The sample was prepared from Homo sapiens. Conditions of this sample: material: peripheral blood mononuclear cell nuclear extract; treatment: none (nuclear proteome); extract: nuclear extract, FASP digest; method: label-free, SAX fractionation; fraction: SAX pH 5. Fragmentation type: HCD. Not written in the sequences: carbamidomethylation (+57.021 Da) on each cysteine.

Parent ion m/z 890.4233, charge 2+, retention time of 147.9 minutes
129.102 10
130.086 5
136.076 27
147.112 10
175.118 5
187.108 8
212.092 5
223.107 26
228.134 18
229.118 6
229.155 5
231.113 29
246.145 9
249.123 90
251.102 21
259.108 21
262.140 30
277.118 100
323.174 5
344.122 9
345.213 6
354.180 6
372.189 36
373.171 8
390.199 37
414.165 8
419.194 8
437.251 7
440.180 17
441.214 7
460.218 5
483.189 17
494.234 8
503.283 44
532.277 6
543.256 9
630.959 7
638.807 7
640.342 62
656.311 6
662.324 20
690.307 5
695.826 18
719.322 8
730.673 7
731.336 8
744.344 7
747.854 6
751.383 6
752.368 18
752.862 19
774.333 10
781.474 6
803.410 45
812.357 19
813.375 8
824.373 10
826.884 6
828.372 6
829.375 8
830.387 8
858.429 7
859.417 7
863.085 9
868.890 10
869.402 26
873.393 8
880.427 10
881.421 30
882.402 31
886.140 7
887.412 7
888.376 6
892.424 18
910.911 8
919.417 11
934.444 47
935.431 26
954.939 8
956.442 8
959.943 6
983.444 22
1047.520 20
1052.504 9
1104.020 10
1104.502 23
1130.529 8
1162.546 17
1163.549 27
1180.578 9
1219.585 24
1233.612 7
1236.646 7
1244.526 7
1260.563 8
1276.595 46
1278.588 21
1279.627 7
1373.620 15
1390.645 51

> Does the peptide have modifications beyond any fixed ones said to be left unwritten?
The answer is no.

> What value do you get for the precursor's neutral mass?
1778.832 Da [(m/z − 1.00728) × 2].

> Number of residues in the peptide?
Length: 15 residues.

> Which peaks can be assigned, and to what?
147.112: y1 +K
262.140: y2 +D
503.283: y4 +IQ
640.342: y5 +H
803.410: y6 +Y
934.444: y7 +M
1047.520: y8 +L
1162.546: y9 +D
1219.585: y10 +G
1276.595: y11 +G
638.807: y11^2
752.368: y13^2 +LN
277.118: b2 +EF
390.199: b3 +L
1390.645: b12
695.826: b12^2
129.102: y1-H2O
130.086: y1-NH3
373.171: y3-NH3
259.108: b2-H2O
372.189: b3-H2O
543.256: b5-H2O
829.375: b8-NH3
1373.620: b12-NH3
249.123: a2
881.421: prec-H2O^2
228.134: LN internal
229.118: DL internal
344.122: NGGD internal
494.234: HIQD internal
136.076: immonium Y
752.862: y13^2 13C

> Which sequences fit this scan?
* EFLNGGDLMYHIQDK (near certain, 99%)

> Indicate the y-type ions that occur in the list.
y1, y2, y4, y5, y6, y7, y8, y9, y10, y11 and y13.